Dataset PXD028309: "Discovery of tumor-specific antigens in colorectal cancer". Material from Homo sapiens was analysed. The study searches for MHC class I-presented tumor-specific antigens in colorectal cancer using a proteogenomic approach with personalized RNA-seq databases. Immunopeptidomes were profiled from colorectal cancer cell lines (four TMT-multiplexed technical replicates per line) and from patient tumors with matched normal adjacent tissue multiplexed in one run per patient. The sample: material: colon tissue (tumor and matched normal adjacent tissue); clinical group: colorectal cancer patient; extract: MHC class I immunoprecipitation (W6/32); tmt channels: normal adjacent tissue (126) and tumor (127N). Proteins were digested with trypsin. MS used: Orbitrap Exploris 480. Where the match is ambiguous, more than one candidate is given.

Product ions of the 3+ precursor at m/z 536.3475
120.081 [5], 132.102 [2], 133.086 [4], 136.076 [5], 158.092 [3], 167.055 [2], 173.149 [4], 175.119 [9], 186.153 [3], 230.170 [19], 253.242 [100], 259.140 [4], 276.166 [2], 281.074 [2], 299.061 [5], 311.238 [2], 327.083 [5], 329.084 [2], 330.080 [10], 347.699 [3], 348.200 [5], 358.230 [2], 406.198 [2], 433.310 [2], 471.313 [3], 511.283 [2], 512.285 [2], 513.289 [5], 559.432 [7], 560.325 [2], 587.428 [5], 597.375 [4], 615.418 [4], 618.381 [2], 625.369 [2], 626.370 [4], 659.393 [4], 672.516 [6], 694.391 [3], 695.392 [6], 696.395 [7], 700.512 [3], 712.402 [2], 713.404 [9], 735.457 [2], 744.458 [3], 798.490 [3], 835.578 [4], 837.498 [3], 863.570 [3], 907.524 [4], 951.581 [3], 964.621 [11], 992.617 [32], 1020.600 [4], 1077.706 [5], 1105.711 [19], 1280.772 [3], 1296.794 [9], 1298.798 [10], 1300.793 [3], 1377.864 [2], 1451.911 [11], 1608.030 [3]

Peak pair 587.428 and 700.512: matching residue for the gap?
Measured gap 113.084 versus residue mass 113.084: a match to leucine or isoleucine (L/I).

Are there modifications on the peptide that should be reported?
Yes, the peptide carries a TMT 6/10/11-plex tag on the N-terminus and a TMT 6/10/11-plex tag on K1.

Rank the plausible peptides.
(tmt)-K(tmt)LYELIITR (confident, 99%)

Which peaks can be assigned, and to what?
136.076 imm Y | 158.092 y1-NH3 | 175.119 y1 | 230.170 tag ion | 259.140 y2-NH3 | 276.166 y2 | 406.198 LYE internal | 559.432 a1 | 587.428 b1 | 615.418 y5 | 672.516 a2 | 700.512 b2 | 744.458 y6 | 835.578 a3 | 863.570 b3 | 907.524 y7 | 964.621 a4 | 992.617 b4 | 1020.600 y8 | 1077.706 a5 | 1105.711 b5

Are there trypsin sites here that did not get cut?
1 missed, following K1.

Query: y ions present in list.
y1, y2, y5, y6, y7 and y8.